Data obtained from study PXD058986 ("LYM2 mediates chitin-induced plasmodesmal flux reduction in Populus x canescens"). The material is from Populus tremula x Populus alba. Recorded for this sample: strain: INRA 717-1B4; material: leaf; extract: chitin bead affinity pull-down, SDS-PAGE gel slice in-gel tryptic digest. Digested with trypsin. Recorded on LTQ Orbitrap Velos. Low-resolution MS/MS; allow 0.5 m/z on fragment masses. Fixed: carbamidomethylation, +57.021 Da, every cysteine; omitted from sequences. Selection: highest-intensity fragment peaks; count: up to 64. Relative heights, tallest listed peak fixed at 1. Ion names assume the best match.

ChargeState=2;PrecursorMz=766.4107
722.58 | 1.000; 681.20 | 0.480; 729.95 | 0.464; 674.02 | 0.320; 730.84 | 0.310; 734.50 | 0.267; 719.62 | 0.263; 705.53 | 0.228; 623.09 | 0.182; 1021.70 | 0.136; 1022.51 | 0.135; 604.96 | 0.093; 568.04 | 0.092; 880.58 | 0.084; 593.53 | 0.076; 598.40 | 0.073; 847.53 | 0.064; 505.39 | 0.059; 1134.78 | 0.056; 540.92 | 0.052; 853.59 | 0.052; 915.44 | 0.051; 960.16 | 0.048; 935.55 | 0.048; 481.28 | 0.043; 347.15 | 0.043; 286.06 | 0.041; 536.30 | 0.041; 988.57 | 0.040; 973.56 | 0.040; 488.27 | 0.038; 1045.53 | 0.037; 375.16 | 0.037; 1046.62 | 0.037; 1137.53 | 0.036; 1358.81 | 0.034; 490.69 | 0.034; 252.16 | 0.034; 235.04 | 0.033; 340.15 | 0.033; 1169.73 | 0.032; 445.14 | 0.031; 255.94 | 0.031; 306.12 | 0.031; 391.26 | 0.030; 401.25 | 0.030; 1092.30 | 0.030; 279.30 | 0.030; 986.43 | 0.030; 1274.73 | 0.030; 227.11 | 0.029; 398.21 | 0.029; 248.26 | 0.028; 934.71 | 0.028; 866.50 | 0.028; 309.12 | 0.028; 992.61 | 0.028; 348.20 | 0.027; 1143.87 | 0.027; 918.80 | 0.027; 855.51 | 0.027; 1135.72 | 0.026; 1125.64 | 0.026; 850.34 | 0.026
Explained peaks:
248.26  y2
252.16  b3-NH3
398.21  b4
568.04  y10 2+
598.40  b6
681.20  y12 2+
719.62  y6
847.53  y7
934.71  y8
992.61  b10-NH3
1021.70  y9
1134.78  y10
1135.72  y10 iso1
Candidate sequences:
1. GNPEISSKPVQFTK [very high]
Precursor mass error: +1.7 ppm | Explained intensity: 23% | Cleavages seen: 7 of 13 | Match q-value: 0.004 | Observed mass: 1530.807 Da